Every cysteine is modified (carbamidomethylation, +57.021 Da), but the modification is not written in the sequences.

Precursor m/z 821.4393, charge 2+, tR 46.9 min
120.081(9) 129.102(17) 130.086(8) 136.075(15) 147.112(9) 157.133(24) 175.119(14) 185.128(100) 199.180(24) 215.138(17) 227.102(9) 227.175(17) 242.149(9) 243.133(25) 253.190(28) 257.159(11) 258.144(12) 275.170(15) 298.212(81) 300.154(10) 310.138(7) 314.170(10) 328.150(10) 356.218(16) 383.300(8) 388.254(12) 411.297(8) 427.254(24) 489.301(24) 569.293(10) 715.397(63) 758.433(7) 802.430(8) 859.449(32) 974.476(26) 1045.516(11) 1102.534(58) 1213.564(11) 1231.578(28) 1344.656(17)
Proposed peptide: IAILEGADGSPETLQK 0.99
Modifications: none | Calculated mass: 1640.8621 Da | Precursor error: +1.2 ppm | Neutral mass: 1640.864 Da | Residues the ladder does not order: I1-A2, P11-E12
Ion assignments: y1 (147.11), y2 (275.17), y3 (388.25), y4 (489.30), y6 (715.40), y7 (802.43), y8 (859.45), y9 (974.48), y10 (1045.52), y11 (1102.53), y12 (1231.58), y13 (1344.66), b2 (185.13), b3 (298.21), b4 (411.30), y1-H2O (129.10), y1-NH3 (130.09), y2-H2O (257.16), y2-NH3 (258.14), y12-H2O (1213.56), a2 (157.13), a4 (383.30), IL-CO internal (199.18), TL internal (215.14), PE internal (227.10), IL internal (227.18), LQ internal (242.15), LE internal (243.13), LEG internal (300.15), PET-H2O internal (310.14), PET internal (328.15), ILE internal (356.22), AILE internal (427.25), PETLQ internal (569.29)

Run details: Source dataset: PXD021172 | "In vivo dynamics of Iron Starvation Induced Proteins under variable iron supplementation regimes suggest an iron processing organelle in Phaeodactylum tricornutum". The origin of the sample is Phaeodactylum tricornutum. Experimental condition: material: cells. The protease used was trypsin. The experiment used Q Exactive Plus as its mass spectrometer.